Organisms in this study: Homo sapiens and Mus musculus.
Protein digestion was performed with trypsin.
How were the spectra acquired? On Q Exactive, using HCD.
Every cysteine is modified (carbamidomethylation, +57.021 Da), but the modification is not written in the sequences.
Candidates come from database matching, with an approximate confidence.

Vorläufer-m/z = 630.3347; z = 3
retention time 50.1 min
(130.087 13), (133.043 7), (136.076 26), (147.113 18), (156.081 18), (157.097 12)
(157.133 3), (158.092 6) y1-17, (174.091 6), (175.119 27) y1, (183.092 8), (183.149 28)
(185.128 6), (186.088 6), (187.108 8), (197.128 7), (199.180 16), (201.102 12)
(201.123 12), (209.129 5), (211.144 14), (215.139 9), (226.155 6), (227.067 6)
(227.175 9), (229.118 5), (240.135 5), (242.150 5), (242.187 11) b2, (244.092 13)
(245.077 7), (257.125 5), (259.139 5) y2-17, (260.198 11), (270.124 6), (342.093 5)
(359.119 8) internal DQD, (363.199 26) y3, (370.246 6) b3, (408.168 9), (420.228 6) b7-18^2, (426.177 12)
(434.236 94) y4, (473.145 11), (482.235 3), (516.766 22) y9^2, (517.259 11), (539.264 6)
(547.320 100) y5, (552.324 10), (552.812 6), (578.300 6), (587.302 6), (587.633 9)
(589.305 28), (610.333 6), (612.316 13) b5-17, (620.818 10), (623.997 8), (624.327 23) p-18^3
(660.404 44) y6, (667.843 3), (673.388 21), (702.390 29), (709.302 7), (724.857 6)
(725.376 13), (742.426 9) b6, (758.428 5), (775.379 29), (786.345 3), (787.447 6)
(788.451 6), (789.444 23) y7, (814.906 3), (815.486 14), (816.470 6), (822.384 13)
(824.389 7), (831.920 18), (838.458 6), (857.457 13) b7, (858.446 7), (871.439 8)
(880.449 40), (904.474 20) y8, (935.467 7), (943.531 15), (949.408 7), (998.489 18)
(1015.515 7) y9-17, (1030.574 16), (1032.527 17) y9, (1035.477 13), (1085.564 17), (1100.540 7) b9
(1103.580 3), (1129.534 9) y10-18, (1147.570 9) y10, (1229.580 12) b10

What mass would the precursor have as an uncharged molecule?
Computed: 1887.982 Da. Method: (m/z − 1.00728) × 3.

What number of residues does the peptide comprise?
Number of residues: 16.

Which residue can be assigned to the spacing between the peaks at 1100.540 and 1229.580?
The residue mass of glutamate (E) is 129.043, which matches the gap of 129.040.

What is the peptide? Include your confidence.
{"LKQQMLDQDELLASTR": "very high"}

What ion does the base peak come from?
m/z 547.320: y5, the last 5 residues (LASTR), charge 1+.

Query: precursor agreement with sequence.
m/z calculated: 630.3314. Resulting error: +5.2 ppm.